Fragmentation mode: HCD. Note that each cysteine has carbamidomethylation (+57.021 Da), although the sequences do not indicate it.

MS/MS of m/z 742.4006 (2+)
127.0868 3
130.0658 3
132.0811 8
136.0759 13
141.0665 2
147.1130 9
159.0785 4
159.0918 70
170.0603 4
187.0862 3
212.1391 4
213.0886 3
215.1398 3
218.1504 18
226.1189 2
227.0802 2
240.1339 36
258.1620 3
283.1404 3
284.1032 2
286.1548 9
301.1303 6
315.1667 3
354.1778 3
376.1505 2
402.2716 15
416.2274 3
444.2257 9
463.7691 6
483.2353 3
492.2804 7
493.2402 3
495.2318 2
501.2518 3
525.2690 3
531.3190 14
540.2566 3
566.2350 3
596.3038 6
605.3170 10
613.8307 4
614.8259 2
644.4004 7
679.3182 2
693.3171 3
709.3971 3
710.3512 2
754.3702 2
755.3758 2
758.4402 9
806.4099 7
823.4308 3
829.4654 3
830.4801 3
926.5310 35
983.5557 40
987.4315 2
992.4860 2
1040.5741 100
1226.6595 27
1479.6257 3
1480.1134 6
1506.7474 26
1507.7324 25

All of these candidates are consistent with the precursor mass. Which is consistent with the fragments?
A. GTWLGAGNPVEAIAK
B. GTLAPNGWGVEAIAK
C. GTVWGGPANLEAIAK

Final answer: C, GTVWGGPANLEAIAK. How many b and y ions does each candidate match? 5 for A, 5 for B and 16 for C.

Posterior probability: 99%
Identified fragments: b2-H2O (141.0665), y1 (147.1130), b2 (159.0785), immonium W (159.0918), y2 (218.1504), int GPA (226.1189), b3-H2O (240.1339), int VW-CO (258.1620), int PAN (283.1404), int VW (286.1548), int WGG (301.1303), y4 (402.2716), a4 (416.2274), b4 (444.2257), y9(2+) (463.7691), b5-H2O (483.2353), y10(2+) (492.2804), b5 (501.2518), int PANLE (525.2690), y5 (531.3190), b6-H2O (540.2566), int PANLEA (596.3038), y12-NH3(2+) (605.3170), y12(2+) (613.8307), y6 (644.4004), y7 (758.4402), y9 (926.5310), y10 (983.5557), y11 (1040.5741), y12 (1226.6595)